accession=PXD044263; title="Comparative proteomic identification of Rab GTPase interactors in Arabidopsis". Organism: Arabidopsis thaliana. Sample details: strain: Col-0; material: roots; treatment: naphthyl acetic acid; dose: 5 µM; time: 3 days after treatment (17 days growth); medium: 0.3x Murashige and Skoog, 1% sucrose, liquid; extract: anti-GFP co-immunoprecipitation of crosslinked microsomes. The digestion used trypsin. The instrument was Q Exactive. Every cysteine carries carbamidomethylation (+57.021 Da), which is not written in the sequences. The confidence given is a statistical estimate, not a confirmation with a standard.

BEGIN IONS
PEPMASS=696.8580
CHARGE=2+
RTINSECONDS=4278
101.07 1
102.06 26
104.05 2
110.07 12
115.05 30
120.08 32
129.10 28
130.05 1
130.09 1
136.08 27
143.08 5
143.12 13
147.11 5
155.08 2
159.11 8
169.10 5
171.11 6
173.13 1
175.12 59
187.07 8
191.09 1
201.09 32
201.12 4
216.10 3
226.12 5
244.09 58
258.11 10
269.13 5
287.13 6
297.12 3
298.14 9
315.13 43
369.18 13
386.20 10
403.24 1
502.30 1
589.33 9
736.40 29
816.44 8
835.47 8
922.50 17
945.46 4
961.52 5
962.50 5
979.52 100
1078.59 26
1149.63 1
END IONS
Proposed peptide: GGEAVGSVFSVLDR (almost certain)
Modifications: none
Calculated mass: 1391.7045 Da
Precursor error: -2.2 ppm
Explained intensity: 79%
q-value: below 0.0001
Precursor neutral mass: 1391.701 Da
Order taken from the database: L12-D13
Explained peaks: y1 175.12, y3 403.24, y4 502.30, y5 589.33, y6 736.40, y7 835.47, y8 922.50, y9 979.52, y10 1078.59, y11 1149.63, b2 115.05, b3 244.09, b4 315.13, y3-NH3 386.20, y9-H2O 961.52, y9-NH3 962.50, b4-H2O 297.12, a3 216.10, a4 287.13, internal AV-CO 143.12, internal AV 171.11, internal GE 187.07, internal EA 201.09, internal GEA 258.11, E immonium 102.06, F immonium 120.08